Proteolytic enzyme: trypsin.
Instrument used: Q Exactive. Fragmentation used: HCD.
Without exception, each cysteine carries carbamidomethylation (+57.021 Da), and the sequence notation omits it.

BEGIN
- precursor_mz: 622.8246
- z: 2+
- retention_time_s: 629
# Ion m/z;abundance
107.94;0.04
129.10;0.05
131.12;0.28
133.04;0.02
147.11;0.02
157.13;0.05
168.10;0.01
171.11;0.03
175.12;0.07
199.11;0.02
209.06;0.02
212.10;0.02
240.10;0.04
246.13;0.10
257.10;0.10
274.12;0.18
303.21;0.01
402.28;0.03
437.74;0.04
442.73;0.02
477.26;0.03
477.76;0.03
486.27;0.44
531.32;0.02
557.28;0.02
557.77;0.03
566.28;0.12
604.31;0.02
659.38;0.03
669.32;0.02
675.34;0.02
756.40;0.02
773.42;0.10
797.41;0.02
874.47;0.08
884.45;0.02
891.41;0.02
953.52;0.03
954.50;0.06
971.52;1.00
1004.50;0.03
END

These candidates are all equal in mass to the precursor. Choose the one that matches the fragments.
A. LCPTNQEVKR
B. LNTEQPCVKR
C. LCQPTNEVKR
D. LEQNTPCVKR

Answer: A (LCPTNQEVKR). Counting the matched b and y ions gives 12 for A, 4 for B, 8 for C and 6 for D.

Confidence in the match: firm, 99%
Peak identities: 175.12 [y1], 303.21 [y2], 402.28 [y3], 531.32 [y4], 659.38 [y5], 773.42 [y6], 874.47 [y7], 437.74 [y7 2+], 971.52 [y8], 486.27 [y8 2+], 566.28 [y9 2+], 274.12 [b2], 756.40 [y6-NH3], 953.52 [y8-H2O], 954.50 [y8-NH3], 477.26 [y8-H2O 2+], 477.76 [y8-NH3 2+], 557.28 [y9-H2O 2+], 557.77 [y9-NH3 2+], 246.13 [a2], 171.11 [internal-PT-CO], 199.11 [internal-PT], 669.32 [internal-PTNQEV], 133.04 [immonium C(cam)]